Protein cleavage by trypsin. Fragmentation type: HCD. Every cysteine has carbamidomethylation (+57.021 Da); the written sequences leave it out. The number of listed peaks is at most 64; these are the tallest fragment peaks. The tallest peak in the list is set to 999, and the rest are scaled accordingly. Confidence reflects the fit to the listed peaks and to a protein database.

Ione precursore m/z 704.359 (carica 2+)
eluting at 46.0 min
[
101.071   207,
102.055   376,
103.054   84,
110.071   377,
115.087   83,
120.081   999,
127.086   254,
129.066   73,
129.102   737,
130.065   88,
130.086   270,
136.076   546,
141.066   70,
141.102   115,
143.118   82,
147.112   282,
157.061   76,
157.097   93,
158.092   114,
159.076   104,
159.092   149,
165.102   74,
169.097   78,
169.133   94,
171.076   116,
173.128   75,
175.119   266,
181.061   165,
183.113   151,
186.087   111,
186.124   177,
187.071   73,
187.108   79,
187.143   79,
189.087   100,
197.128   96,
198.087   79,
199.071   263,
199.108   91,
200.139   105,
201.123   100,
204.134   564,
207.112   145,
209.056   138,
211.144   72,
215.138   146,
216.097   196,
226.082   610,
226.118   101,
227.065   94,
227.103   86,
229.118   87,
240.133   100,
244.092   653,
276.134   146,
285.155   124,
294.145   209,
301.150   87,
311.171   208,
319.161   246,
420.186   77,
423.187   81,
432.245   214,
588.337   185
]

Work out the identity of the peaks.
101.071 Imm-Q | 102.055 a(1) | 120.081 Imm-F | 129.102 y(1)-18 | 130.086 y(1)-17 | 147.112 y(1) | 157.097 internal GV | 158.092 internal QG-28 | 171.076 internal TS-18 | 186.087 internal QG | 186.124 y(2)-18 | 187.108 y(2)-17 | 187.143 internal IT-28 | 189.087 internal TS | 197.128 internal IT-18 | 201.123 internal LD-28 | 204.134 y(2) | 215.138 internal IT | 216.097 a(2) | 226.082 b(2)-18 | 227.065 b(2)-17 | 229.118 internal LD | 244.092 b(2) | 276.134 internal FQ | 285.155 internal QGV | 301.150 y(3)-18 | 319.161 y(3) | 420.186 internal SFQG | 432.245 y(4) | 588.337 y(6)

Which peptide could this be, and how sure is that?
ENITSFQGVLDGK 0.99